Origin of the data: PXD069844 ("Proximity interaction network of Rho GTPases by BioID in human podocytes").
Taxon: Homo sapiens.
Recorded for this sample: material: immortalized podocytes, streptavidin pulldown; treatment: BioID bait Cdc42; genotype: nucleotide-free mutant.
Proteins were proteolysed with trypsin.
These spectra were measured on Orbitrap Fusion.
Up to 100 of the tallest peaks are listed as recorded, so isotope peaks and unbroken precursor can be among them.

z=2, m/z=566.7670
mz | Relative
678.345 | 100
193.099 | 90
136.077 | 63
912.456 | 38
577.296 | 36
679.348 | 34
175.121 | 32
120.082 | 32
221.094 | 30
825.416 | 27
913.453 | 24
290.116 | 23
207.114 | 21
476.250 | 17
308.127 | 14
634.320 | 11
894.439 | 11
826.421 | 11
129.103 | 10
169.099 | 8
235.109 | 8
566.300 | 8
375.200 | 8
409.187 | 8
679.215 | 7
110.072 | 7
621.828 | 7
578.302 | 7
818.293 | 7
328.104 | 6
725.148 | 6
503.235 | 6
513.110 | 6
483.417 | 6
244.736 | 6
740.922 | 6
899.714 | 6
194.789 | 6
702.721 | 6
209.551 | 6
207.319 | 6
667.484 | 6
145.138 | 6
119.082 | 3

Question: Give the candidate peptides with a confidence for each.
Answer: GYSFTTTAER (prob. 0.99)

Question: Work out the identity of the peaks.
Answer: F immonium (120.082), Y immonium (136.077), y1 (175.121), a2 (193.099), int SF-CO (207.114), b2 (221.094), int SF (235.109), b3-H2O (290.116), b3 (308.127), y3 (375.200), y4 (476.250), y5 (577.296), y5 iso1 (578.302), y6 (678.345), y6 iso1 (679.348), y7 (825.416), y7 iso1 (826.421), y8-H2O (894.439), y8 (912.456), y8 iso1 (913.453)

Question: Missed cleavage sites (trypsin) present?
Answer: It has none.